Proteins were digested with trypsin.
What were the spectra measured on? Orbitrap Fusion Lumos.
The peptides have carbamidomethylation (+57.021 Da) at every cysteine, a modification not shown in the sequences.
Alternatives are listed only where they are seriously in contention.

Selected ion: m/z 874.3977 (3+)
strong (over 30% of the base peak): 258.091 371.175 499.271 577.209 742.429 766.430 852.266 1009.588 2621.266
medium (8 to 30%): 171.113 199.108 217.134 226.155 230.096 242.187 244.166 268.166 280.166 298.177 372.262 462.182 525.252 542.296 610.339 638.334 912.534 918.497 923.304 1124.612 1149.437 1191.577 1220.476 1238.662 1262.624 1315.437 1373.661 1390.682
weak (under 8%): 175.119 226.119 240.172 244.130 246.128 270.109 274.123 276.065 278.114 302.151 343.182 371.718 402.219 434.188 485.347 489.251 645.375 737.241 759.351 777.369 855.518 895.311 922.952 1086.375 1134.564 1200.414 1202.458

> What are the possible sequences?
TPVPFGCDCDAYNDPGLPCLKPK - 0.99

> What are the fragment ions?
y2 (244.166); y3 (372.262); y4 (485.347); y5 (645.375); y6 (742.429); y6++ (371.718); y7 (855.518); y8 (912.534); y9 (1009.588); y10 (1124.612); y11 (1238.662); b2 (199.108); b3 (298.177); b5 (542.296); b7 (759.351); b10 (1149.437); b11 (1220.476); y2-H2O (226.155); b3-H2O (280.166); b11-H2O (1202.458); a2 (171.113); int PGL (268.166); int DPG (270.109); int PFG (302.151); int LPC (371.175); int CLK (402.219); int PFGC (462.182); int PCLK (499.271); int PGLPC (525.252); int PFGCD (577.209); int PGLPCL (638.334); int PFGCDC (737.241)

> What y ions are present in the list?
y2, y3, y4, y5, y6, y7, y8, y9, y10 and y11.

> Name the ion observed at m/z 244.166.
m/z 244.166 is identified as y2, representing the last 2 residues (PK), charge 1+.